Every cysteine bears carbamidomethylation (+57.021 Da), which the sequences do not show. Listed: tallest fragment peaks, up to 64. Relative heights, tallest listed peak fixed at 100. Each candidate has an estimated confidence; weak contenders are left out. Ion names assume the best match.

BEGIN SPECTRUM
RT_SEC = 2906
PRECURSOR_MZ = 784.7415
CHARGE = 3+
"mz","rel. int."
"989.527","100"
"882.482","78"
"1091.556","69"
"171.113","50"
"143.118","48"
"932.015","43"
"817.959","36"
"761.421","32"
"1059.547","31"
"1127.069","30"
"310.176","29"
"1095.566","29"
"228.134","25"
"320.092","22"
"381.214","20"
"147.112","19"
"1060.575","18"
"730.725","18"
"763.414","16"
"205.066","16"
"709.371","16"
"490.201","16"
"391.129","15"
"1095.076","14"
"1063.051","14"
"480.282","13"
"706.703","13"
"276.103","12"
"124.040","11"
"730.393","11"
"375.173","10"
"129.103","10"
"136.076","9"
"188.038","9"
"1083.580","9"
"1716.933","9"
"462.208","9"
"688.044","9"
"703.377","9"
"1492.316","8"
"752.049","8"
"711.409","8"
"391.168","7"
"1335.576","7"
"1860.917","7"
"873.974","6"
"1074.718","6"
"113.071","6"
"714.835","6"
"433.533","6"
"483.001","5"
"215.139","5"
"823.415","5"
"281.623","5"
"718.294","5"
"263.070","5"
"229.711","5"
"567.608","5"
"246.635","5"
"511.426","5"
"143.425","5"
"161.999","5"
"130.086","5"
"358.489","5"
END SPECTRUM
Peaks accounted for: 147.112 -> y1 +K | 310.176 -> y2 +Y | 381.214 -> y3 +A | 480.282 -> y4 +V | 761.421 -> y13 2+ | 817.959 -> y14 2+ +L | 882.482 -> y15 2+ +E | 932.015 -> y16 2+ +V | 989.527 -> y17 2+ +D | 1063.051 -> y18 2+ +M[+15.9949] | 1091.556 -> y19 2+ +G | 1127.069 -> y20 2+ +A | 171.113 -> b2 +VA | 228.134 -> b3 +G | 375.173 -> b4 +M[+15.9949] | 490.201 -> b5 +D | 129.103 -> y1-H2O | 130.086 -> y1-NH3 | 873.974 -> y15-NH3 2+ | 1095.076 -> y20-CH4SO 2+ | 714.835 -> b13-NH3 2+ | 143.118 -> a2 | 763.414 -> p-CH4SO 3+ | 205.066 -> int GM[+15.9949] | 215.139 -> int LT | 263.070 -> int M[+15.9949]D | 276.103 -> int AGM[+15.9949] | 320.092 -> int GM[+15.9949]D | 391.129 -> int AGM[+15.9949]D | 136.076 -> imm. Y
Best candidate: VAGM[+15.9949]DVELTVEERNLLSVAYK
Chance of being right: 99%
PTMs: oxidation on M4 | Formula: C102H170N26O35S | Mass error: -0.7 ppm | Matched intensity: 71% | Species: Homo sapiens | Order not shown by the fragments: T9-S17

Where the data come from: The sample under study is from Homo sapiens. Digested with trypsin. Acquired with HCD fragmentation.